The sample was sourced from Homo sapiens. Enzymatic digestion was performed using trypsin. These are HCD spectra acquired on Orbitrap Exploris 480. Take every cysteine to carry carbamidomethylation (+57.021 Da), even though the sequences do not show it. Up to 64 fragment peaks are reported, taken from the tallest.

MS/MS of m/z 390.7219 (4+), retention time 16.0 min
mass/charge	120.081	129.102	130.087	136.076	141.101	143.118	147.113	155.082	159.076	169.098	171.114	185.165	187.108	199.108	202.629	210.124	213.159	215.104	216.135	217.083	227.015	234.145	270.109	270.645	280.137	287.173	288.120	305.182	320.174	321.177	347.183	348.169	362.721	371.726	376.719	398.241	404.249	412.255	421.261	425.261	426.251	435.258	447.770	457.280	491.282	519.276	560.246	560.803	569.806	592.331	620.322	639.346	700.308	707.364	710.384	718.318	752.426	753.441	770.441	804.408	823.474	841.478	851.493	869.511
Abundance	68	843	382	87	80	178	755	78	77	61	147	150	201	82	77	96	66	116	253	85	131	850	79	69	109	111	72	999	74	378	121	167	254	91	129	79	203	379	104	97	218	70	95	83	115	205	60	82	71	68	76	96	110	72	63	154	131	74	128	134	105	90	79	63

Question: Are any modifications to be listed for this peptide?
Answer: No, there is none to report.

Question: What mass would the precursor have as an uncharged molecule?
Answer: 1558.858 Da; that is (m/z − 1.00728) times 4.

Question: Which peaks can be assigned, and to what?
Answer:
y(1)-18: 129.102
y(1)-17: 130.087
int. VA-28: 143.118
y(1): 147.113
a(2): 159.076
int. VA: 171.114
int. VL-28: 185.165
int. DV-28: 187.108
y(4)^2: 202.629
int. VL: 213.159
int. DV: 215.104
y(2)-18: 216.135
int. TD: 217.083
y(2): 234.145
int. ATD-18: 270.109
b(5)-18^2: 270.645
a(3): 287.173
int. ATD: 288.120
y(3): 305.182
b(6)-18^2: 320.174
b(7)-18^2: 376.719
y(4): 404.249
b(8)-18^2: 426.251
b(8)^2: 435.258
y(5): 519.276
b(11)-18^2: 569.806
y(6): 620.322
b(6)-18: 639.346
b(7)-18: 752.426
b(7): 770.441
b(8)-18: 851.493
b(8): 869.511

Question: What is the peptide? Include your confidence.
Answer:
1) EGKKDVLVATDVASK 99%

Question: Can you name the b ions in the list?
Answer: b7 and b8.

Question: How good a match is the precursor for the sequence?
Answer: Error in ppm: +1.2 (calculated m/z 390.7214).

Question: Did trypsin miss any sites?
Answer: Yes: after K3 and K4 (2 in all).